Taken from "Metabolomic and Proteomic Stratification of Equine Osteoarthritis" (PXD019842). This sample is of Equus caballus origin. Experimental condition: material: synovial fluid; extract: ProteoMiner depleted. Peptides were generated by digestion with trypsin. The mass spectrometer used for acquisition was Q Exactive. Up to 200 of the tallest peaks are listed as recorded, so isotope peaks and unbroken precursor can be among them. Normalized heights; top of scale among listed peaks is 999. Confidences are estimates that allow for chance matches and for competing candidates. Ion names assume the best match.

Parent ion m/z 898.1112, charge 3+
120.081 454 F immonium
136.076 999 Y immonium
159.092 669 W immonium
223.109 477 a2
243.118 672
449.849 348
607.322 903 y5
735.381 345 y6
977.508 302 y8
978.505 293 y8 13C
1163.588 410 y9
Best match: SYSGVSLFSNPVQYWEIQPSTFR (prob. 60%) / another sequence or form (prob. 40%)
Measured neutral mass: 2691.312 Da